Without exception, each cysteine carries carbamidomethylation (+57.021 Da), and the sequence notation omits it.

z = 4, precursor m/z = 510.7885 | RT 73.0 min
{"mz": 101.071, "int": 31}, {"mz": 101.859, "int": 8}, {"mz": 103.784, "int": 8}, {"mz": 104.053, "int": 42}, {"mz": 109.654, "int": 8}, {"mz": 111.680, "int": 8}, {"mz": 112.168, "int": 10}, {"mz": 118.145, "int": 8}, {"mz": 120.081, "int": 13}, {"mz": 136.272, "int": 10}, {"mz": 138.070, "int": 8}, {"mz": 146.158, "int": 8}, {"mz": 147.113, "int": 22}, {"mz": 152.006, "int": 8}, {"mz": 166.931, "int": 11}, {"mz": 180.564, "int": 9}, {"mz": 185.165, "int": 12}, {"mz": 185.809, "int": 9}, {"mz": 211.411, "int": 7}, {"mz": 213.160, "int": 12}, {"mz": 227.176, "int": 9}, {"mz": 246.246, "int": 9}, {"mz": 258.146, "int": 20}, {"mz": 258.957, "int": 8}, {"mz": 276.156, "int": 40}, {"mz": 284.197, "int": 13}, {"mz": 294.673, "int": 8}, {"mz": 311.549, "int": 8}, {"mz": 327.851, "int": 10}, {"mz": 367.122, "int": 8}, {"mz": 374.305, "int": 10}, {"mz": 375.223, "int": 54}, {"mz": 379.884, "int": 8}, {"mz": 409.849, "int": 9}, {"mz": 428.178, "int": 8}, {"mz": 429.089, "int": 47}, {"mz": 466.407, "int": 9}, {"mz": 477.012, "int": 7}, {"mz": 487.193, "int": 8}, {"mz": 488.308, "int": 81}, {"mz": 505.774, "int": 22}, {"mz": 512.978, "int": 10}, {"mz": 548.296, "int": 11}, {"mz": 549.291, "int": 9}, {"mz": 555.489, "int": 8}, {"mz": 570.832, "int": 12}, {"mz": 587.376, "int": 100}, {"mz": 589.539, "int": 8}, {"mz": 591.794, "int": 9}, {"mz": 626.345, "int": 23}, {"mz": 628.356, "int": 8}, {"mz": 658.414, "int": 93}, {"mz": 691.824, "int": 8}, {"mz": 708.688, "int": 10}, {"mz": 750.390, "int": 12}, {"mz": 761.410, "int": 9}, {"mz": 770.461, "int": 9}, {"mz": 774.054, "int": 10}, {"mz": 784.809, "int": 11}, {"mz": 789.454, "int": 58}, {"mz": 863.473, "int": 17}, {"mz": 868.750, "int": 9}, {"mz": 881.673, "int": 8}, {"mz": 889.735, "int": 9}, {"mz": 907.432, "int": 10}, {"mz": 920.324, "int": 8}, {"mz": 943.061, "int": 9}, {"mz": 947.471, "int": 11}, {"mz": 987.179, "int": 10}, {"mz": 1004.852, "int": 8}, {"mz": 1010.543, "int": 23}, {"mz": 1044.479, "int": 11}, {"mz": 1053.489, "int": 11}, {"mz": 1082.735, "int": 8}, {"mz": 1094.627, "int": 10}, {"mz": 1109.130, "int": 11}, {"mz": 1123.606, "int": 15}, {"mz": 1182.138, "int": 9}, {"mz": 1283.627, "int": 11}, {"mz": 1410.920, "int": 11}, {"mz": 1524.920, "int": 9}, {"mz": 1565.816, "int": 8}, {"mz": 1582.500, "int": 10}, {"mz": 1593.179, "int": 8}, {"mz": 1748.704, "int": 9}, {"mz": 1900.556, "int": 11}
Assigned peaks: 101.071 -> imm. Q; 104.053 -> imm. M; 120.081 -> imm. F; 147.113 -> y1; 185.165 -> VL-CO internal; 213.160 -> VL internal; 258.146 -> y2-H2O; 276.156 -> y2; 284.197 -> AVL internal; 375.223 -> y3; 488.308 -> y4; 505.774 -> b8++; 587.376 -> y5; 626.345 -> b10++; 658.414 -> y6; 750.390 -> b6; 789.454 -> y7; 863.473 -> b7; 1010.543 -> b8
Hits:
1. IRDVHELFLQMAVLVEK	99%
PTMs: none | Molecular formula: C93H154N24O25S | Calculated mass: 2039.1238 Da | Mass error: +0.6 ppm | Backbone bonds with an ion: 10 of 16 | Protein: Syntaxin-11 (STX11, O75558)

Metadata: The origin of the sample is Homo sapiens. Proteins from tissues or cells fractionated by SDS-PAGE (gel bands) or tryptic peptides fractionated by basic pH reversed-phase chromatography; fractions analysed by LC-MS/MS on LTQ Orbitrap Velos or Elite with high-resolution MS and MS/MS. The sample: clinical group: histologically normal; time: adult; material: platelets; extract: SDS-PAGE gel protein fractionation; method: gel fractionation, LTQ Orbitrap Velos; fraction: 20. For digestion, trypsin was used. Fragmentation method: HCD.